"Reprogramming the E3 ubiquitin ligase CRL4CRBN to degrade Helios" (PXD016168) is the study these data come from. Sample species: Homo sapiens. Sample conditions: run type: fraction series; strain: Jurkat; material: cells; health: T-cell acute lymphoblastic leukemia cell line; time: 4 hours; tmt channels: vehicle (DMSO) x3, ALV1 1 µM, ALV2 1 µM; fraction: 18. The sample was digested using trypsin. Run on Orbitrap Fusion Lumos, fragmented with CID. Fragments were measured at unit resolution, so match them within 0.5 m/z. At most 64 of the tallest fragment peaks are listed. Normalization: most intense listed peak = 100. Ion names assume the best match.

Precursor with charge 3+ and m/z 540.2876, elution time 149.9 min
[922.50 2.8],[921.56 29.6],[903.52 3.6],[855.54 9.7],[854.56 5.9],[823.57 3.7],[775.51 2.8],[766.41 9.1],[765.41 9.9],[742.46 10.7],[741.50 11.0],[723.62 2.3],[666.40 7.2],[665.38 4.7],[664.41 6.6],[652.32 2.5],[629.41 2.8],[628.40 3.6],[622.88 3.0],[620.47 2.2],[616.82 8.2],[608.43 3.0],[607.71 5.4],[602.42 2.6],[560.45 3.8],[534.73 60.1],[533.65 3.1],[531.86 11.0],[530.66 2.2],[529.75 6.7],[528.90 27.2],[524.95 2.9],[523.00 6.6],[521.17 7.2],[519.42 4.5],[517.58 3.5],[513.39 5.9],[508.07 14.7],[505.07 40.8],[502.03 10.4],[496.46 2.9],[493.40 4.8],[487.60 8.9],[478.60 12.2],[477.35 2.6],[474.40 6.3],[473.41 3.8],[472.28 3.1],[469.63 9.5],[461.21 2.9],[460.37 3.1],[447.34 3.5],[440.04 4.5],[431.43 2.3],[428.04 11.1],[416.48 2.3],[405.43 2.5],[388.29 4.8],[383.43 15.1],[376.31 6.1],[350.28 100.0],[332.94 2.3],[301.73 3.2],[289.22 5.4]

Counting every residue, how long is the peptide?
Its length is 11 residues.

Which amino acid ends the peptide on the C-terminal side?
Arginine, i.e. R.

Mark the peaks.
* 289.22 = y2
* 664.41 = y5
* 765.41 = y6
* 383.43 = y6++
* 602.42 = y10++
* 513.39 = b2
* 628.40 = b3
* 741.50 = b4
* 854.56 = b5
* 428.04 = b5++
* 478.60 = b6++
* 469.63 = b6-H2O++
* 534.73 = precursor-H2O+++

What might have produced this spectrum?
1. [TMT6plex]-WPDLLTEM[Oxidation]VNR [secure, 98%]